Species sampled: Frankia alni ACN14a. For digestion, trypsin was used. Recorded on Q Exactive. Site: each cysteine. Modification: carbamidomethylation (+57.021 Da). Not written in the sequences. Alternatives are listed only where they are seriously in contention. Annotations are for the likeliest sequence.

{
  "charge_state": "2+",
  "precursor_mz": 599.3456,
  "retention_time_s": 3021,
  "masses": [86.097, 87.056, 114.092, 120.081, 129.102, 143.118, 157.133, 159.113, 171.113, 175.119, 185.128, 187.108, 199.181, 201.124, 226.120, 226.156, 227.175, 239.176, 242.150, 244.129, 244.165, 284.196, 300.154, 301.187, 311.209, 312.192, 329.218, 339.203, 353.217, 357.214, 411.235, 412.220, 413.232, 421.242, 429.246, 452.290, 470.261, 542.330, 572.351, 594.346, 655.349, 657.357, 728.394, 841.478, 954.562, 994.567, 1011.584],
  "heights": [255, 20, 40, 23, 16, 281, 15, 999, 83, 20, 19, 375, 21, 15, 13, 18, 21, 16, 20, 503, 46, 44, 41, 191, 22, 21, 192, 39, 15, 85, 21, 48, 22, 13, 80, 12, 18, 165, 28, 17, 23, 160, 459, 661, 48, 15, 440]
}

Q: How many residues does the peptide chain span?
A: It has 12 residues.

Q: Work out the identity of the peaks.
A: 86.097 = immonium L/I | 129.102 = y1-H2O | 143.118 = internal-GI-CO | 157.133 = internal-LA-CO | 159.113 = a2 | 171.113 = internal-GI | 185.128 = internal-LA | 187.108 = b2 | 199.181 = internal-IL-CO | 226.120 = b3-H2O | 226.156 = y2-H2O | 227.175 = internal-IL | 242.150 = internal-LQ | 244.129 = b3 | 244.165 = y2 | 284.196 = internal-GIL | 300.154 = internal-LAD | 301.187 = y3 | 329.218 = a4 | 339.203 = b4-H2O | 357.214 = b4 | 411.235 = y4-H2O | 412.220 = y4-NH3 | 421.242 = y8(2+) | 429.246 = y4 | 452.290 = b5-H2O | 542.330 = y5 | 657.357 = y6 | 728.394 = y7 | 841.478 = y8 | 954.562 = y9 | 1011.584 = y10

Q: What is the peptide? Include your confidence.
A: SVGILADLQGPK
Match probability: 99%

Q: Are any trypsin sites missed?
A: No missed sites.

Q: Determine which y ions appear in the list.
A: y2, y3, y4, y5, y6, y7, y8, y9 and y10.

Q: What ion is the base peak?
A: Ion: a2. m/z: 159.113. Corresponds to the first 2 residues (SV), charge 1+, minus CO.

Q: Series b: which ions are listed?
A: b2, b3 and b4.